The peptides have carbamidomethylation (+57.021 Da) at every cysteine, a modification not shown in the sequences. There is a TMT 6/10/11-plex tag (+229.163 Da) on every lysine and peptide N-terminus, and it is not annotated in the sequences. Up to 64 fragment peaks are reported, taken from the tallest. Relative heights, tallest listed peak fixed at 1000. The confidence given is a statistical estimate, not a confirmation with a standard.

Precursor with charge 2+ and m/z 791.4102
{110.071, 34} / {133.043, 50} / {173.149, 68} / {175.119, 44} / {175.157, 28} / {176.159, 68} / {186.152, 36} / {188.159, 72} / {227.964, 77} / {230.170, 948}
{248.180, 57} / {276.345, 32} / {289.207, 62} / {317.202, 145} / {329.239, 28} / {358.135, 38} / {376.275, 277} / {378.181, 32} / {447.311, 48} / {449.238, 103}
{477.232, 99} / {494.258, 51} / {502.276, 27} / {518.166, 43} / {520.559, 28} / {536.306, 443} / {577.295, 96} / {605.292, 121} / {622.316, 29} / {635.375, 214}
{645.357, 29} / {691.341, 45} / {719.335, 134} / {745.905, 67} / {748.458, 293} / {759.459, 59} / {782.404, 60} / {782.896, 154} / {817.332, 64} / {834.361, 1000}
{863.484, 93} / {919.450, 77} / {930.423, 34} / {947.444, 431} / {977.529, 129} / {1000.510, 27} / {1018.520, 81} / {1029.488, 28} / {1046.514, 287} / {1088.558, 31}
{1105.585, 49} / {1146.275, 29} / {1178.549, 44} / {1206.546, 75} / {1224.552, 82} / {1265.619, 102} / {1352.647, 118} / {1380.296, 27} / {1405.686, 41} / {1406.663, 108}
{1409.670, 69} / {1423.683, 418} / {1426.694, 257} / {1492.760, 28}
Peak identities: y1 at 376.275, y2 at 536.306, y3 at 635.375, y4 at 748.458, y5 at 863.484, y6 at 977.529, y7 at 1105.585, y8 at 1265.619, b1 at 317.202, b2 at 477.232, b3 at 605.292, b4 at 719.335, b5 at 834.361, b6 at 947.444, b7 at 1046.514, b8 at 1206.546, y7-NH3 at 1088.558, b5-NH3 at 817.332, b6-NH3 at 930.423, b7-NH3 at 1029.488, a1 at 289.207, a2 at 449.238, a3 at 577.295, a4 at 691.341, a6 at 919.450, a7 at 1018.520, a8 at 1178.549, parent-H2O++ at 782.404, parent-NH3++ at 782.896, int(QND) at 358.135, int(CQND) at 518.166, immonium C(cam) at 133.043, whole tag at 230.170
Leading candidate: SCQNDLVCK
Reliability: 99%
Formula: C59[13C]8H114N16[15N]2O21S2
Calculated monoisotopic mass: 1580.8056 Da
Backbone bonds with an ion: 8 of 8
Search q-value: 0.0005
Organism: Drosophila melanogaster
Order not shown by the fragments: none

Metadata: Source organism: Drosophila melanogaster. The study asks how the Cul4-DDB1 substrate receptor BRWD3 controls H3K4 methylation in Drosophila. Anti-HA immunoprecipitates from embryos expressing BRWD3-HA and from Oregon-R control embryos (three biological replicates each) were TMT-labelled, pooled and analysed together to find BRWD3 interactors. Sample conditions: material: embryos; time: 18-24 h after egg laying; extract: anti-HA immunoprecipitation; mixed conditions: BRWD3-HA IP and Oregon-R control IP, 3 replicates each. Digest: trypsin. Instrument: Orbitrap Fusion (fragmentation by HCD).